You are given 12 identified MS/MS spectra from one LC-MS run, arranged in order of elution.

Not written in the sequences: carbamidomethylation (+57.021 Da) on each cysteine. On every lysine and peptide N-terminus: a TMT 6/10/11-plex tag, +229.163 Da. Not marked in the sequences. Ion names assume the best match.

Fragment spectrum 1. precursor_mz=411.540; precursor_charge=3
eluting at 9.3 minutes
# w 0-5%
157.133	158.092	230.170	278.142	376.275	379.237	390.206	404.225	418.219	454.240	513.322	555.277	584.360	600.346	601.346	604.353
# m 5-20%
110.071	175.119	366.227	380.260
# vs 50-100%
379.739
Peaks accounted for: 175.119 (y1) | 418.219 (y3) | 555.277 (y4) | 278.142 (y4++) | 158.092 (y1-NH3) | 390.206 (prec-CH4SO+++) | 110.071 (Imm-H) | 230.170 (whole tag)
Putative peptide: AM[+15.9949]TEHGWR (90%)

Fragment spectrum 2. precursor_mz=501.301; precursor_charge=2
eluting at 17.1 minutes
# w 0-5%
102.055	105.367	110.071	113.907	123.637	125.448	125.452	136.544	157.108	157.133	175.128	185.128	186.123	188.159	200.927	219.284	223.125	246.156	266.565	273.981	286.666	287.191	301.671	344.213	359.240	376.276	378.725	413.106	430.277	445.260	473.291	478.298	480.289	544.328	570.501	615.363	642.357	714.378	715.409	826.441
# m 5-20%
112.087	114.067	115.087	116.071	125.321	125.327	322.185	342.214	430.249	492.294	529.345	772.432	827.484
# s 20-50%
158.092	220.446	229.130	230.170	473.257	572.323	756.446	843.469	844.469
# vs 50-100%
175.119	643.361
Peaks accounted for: 175.119 (y1) | 246.156 (y2) | 359.240 (y3) | 430.277 (y4) | 529.345 (y5) | 715.409 (y7) | 287.191 (b1) | 344.213 (b2) | 473.257 (b3) | 572.323 (b4) | 643.361 (b5) | 756.446 (b6) | 827.484 (b7) | 157.108 (y1-H2O) | 158.092 (y1-NH3) | 229.130 (y2-NH3) | 342.214 (y3-NH3) | 445.260 (a3) | 544.328 (a4) | 615.363 (a5) | 492.294 (prec-H2O++) | 157.133 (int. AL-CO) | 185.128 (int. AL) | 102.055 (Imm-E) | 112.087 (Imm-R-NH3) | 230.170 (whole tag)
Putative peptide: GGEVALAR (99%)

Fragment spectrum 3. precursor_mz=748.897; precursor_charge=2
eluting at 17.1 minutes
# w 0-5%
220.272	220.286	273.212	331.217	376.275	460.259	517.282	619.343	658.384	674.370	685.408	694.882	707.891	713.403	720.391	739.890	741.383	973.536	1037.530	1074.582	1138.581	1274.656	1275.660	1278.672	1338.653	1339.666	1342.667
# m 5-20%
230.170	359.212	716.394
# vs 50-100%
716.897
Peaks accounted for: 376.275 (y1) | 1037.530 (y7) | 1138.581 (y8) | 359.212 (b1) | 460.259 (b2) | 517.282 (b3) | 713.403 (b5) | 619.343 (y3-CH4SO) | 720.391 (y4-CH4SO) | 973.536 (y7-CH4SO) | 1074.582 (y8-CH4SO) | 331.217 (a1) | 685.408 (a5) | 716.897 (prec-CH4SO++) | 739.890 (prec-H2O++) | 230.170 (whole tag)
Putative peptide: ETGPVTCM[+15.9949]K (90%)

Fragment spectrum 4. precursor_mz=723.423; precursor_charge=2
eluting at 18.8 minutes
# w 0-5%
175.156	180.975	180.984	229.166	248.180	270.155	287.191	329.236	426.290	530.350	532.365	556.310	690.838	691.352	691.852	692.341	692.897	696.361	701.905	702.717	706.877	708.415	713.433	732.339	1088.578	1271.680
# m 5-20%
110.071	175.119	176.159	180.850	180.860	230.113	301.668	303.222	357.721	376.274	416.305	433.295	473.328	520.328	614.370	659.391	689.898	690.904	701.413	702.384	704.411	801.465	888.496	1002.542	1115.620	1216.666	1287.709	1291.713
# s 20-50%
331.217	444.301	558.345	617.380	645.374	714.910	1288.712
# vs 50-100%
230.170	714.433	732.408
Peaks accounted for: 376.274 (y1) | 433.295 (y2) | 520.328 (y3) | 617.380 (y4) | 714.433 (y5) | 357.721 (y5++) | 801.465 (y6) | 888.496 (y7) | 1002.542 (y8) | 1115.620 (y9) | 331.217 (b1) | 444.301 (b2) | 558.345 (b3) | 645.374 (b4) | 732.408 (b5) | 426.290 (b2-H2O) | 303.222 (a1) | 416.305 (a2) | 530.350 (a3) | 704.411 (a5) | 714.910 (prec-NH3++) | 230.170 (whole tag)
Putative peptide: TLNSSPPSGK (99%)

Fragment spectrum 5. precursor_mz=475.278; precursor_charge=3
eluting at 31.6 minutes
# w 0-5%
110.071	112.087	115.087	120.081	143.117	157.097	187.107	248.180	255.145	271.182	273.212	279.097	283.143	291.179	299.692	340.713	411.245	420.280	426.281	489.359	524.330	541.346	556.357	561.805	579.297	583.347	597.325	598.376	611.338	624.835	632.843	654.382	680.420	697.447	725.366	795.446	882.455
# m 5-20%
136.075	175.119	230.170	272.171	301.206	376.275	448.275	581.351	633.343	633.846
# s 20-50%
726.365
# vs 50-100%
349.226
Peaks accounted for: 175.119 (y1) | 272.171 (y2) | 271.182 (y4++) | 598.376 (y5) | 299.692 (y5++) | 697.447 (y6) | 349.226 (y6++) | 561.805 (y9++) | 301.206 (b1) | 448.275 (b2) | 611.338 (b3) | 726.365 (b4) | 882.455 (b6) | 255.145 (y2-NH3) | 411.245 (y3-NH3) | 524.330 (y4-NH3) | 581.351 (y5-NH3) | 291.179 (y5-NH3++) | 680.420 (y6-NH3) | 340.713 (y6-NH3++) | 795.446 (y7-NH3) | 273.212 (a1) | 420.280 (a2) | 583.347 (a3) | 157.097 (int. VG) | 279.097 (int. YD) | 426.281 (int. VGLR) | 112.087 (Imm-R-NH3) | 120.081 (Imm-F) | 136.075 (Imm-Y) | 230.170 (whole tag)
Putative peptide: AFYDVGLRPR as its M+1 isotope (90%)

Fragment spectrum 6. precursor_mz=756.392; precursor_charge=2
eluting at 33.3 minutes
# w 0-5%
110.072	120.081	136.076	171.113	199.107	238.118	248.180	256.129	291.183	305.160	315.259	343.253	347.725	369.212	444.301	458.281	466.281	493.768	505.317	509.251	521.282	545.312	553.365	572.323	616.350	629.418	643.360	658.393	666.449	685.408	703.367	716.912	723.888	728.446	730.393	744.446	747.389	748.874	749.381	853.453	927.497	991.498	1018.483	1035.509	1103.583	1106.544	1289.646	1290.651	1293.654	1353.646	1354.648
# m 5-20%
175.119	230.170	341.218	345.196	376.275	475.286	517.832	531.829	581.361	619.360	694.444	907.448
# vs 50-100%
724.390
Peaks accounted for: 175.119 (y1) | 521.282 (y5) | 345.196 (b1) | 458.281 (b2) | 545.312 (b3) | 616.350 (b4) | 991.498 (b7) | 305.160 (y2-NH3) | 1103.583 (y11-CH4SO) | 927.497 (b7-CH4SO) | 724.390 (prec-CH4SO++) | 747.389 (prec-H2O++) | 120.081 (Imm-F) | 230.170 (whole tag)
Putative peptide: DLSAM[+15.9949]VEAGAFR (90%)

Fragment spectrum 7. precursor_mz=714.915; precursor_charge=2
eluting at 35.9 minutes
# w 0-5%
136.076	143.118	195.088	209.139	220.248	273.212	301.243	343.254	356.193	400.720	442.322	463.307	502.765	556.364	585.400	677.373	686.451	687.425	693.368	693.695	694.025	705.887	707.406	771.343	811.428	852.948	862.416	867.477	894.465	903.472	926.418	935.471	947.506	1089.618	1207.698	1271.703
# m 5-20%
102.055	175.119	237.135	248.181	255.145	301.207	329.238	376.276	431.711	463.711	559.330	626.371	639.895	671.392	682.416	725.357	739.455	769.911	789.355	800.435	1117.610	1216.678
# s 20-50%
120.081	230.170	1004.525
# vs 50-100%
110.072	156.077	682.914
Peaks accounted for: 376.276 (y1) | 463.307 (y2) | 626.371 (y3) | 739.455 (y4) | 301.207 (b1) | 273.212 (a1) | 682.914 (prec-CH4SO++) | 102.055 (Imm-E) | 136.076 (Imm-Y) | 230.170 (whole tag)
Putative peptide: AM[+15.9949]ELLYSK (90%)

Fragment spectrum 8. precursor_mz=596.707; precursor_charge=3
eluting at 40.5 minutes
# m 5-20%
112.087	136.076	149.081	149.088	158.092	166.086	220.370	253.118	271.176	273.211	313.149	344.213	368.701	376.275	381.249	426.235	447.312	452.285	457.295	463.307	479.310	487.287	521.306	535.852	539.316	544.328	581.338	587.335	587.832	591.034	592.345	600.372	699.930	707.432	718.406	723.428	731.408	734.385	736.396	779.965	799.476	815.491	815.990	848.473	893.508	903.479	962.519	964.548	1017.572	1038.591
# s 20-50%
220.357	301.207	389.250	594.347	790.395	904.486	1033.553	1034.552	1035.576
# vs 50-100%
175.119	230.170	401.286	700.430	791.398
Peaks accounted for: 175.119 (y1) | 389.250 (y3) | 718.406 (y6) | 723.428 (y10++) | 479.310 (b4++) | 535.852 (b5++) | 700.430 (b8++) | 158.092 (y1-NH3) | 591.034 (prec-NH3+++) | 112.087 (Imm-R-NH3) | 230.170 (whole tag)
Putative peptide: LKQEITLDLTR (95%)
Likely also present: NLSMDILR (2+), giving 401.286 (y3) | 457.295 (b2) | 544.328 (b3) | 734.385 (y6) | 790.395 (b5) | 903.479 (b6)

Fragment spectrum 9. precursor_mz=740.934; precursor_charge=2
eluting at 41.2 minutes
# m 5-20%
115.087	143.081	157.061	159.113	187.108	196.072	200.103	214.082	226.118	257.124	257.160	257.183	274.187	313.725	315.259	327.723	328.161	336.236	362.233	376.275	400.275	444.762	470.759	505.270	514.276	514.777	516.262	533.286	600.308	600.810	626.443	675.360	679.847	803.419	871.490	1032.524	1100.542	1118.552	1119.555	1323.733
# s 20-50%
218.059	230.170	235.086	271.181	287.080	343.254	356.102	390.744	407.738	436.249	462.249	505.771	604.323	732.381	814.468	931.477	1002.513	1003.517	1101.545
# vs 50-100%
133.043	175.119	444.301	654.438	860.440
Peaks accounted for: 376.275 (y1) | 343.254 (b1) | 400.275 (b2) | 814.468 (b5) | 315.259 (a1) | 230.170 (whole tag)
Putative peptide: LGWVEYQK (90%)
Likely also present: LTPICGCSVAAGAGAAAGMVR (3+), giving 175.119 (y1) | 274.187 (y2) | 444.301 (b2) | 462.249 (y4) | 533.286 (y5) | 604.323 (y6) | 654.438 (b4) | 675.360 (y7) | 732.381 (y8) | 803.419 (y9) | 860.440 (y10) | 871.490 (b6) | 931.477 (y11) | 1002.513 (y12) | 1118.552 (b8)

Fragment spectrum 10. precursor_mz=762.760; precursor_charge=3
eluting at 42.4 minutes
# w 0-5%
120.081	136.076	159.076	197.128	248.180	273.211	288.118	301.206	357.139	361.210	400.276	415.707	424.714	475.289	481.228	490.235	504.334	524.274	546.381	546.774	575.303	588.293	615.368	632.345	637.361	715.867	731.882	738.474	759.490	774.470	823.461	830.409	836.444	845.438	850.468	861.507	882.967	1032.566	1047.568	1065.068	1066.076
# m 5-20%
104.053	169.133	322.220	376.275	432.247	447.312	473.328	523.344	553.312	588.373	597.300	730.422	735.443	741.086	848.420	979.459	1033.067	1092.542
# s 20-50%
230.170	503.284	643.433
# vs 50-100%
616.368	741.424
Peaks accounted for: 376.275 (y1) | 523.344 (y2) | 400.276 (b2) | 553.312 (b8++) | 741.424 (prec-CH4SO+++) | 104.053 (Imm-M) | 120.081 (Imm-F) | 136.076 (Imm-Y) | 230.170 (whole tag)
Putative peptide: GILGYSERPLVSM[+15.9949]DFK (90%)

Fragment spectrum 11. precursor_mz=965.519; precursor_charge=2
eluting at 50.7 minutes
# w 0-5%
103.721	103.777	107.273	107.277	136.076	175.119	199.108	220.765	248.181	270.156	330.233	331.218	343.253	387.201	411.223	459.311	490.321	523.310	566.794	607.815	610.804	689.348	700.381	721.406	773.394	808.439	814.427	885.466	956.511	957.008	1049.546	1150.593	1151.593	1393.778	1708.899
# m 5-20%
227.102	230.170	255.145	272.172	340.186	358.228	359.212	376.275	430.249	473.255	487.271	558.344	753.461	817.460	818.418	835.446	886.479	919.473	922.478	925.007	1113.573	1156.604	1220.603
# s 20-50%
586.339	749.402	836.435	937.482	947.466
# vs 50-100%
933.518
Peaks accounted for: 175.119 (y1) | 272.172 (y2) | 817.460 (y7) | 358.228 (b1) | 473.255 (b2) | 586.339 (b3) | 700.381 (b4) | 814.427 (b5) | 885.466 (b6) | 1113.573 (b8) | 255.145 (y2-NH3) | 753.461 (y7-CH4SO) | 1393.778 (y13-CH4SO) | 330.233 (a1) | 558.344 (a3) | 933.518 (prec-CH4SO++) | 956.511 (prec-H2O++) | 957.008 (prec-NH3++) | 230.170 (whole tag)
Putative peptide: QDLNNALDTLLAM[+15.9949]PR (99%)

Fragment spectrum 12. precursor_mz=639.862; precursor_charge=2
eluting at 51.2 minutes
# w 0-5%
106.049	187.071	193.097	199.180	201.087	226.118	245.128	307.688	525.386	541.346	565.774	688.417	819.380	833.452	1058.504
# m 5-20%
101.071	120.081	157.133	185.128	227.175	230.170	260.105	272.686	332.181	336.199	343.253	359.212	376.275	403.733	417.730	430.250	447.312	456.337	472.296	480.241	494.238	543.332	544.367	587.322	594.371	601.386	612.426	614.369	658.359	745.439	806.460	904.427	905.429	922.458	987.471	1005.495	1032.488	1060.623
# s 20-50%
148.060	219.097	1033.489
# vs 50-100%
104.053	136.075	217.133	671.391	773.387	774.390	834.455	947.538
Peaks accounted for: 148.060 (y1) | 219.097 (y2) | 332.181 (y3) | 359.212 (b1) | 430.250 (b2) | 543.332 (b3) | 614.369 (b4) | 671.391 (b5) | 834.455 (b6) | 947.538 (b7) | 1060.623 (b8) | 201.087 (y2-H2O) | 806.460 (a6) | 157.133 (int. AL-CO) | 185.128 (int. AL) | 199.180 (int. LL-CO) | 227.175 (int. LL) | 136.075 (Imm-Y) | 230.170 (whole tag)
Putative peptide: EALAGYLLAE (99%)

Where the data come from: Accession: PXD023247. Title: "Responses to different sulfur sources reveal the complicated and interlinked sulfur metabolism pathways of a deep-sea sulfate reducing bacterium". This sample is of Oceanidesulfovibrio marinus origin. Conditions of this sample: run type: fraction series; strain: CS1; material: cells. The peptides result from digestion with trypsin. Acquisition details: instrument Q Exactive Plus, fragmentation HCD.